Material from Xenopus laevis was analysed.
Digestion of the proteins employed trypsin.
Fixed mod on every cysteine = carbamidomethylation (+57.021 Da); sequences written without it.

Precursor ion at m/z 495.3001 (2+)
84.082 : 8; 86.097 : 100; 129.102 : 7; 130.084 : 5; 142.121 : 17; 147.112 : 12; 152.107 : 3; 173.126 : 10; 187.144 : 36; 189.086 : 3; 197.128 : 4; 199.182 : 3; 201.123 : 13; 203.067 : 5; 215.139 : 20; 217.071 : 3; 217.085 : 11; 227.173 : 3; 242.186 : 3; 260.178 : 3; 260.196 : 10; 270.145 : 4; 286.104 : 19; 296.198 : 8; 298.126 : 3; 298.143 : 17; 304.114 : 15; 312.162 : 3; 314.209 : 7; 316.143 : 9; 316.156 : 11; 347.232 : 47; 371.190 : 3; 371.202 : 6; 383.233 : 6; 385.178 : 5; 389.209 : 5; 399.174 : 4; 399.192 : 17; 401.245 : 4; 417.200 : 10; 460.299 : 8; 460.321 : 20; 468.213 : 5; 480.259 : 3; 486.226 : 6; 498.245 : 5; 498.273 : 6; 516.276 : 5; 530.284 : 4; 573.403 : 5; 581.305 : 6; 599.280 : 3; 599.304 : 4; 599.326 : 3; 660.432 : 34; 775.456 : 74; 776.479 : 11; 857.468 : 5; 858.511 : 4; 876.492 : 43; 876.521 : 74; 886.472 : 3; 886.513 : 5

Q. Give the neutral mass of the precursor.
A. The calculation (m/z − 1.00728) × 2 returns 988.586 Da.

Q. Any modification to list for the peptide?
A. Modifications to report: none.

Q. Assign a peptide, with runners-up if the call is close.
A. ITDSLISLK (confidence 0.99)

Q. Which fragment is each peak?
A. 86.097 -> Imm-L/I; 775.456 -> y7; 347.232 -> y3; 876.492 -> y8; 187.144 -> a2; 660.432 -> y6; 460.321 -> y4; 215.139 -> b2; 286.104 -> internal TDS-H2O; 298.143 -> internal DSL-H2O; 399.192 -> b4-H2O; 304.114 -> internal TDS; 201.123 -> internal SL; 147.112 -> y1; 217.085 -> internal TD; 316.156 -> internal DSL; 260.196 -> y2; 173.126 -> internal SL-CO; 417.200 -> b4; 84.082 -> Imm-K-NH3; 296.198 -> internal SLI-H2O; 129.102 -> y1-H2O; 314.209 -> internal SLI; 573.403 -> y5; 389.209 -> a4; 130.084 -> y1-NH3; 203.067 -> internal DS; 197.128 -> b2-H2O; 530.284 -> b5; 858.511 -> y8-H2O; 401.245 -> internal SLIS; 189.086 -> internal TD-CO; 242.186 -> y2-H2O; 199.182 -> internal LI-CO; 227.173 -> internal LI; 312.162 -> b3-H2O

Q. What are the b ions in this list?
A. b2, b4 and b5.

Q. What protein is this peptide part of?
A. Superoxide dismutase [Cu-Zn] B (sod1-b, P15107), residues 97 to 105.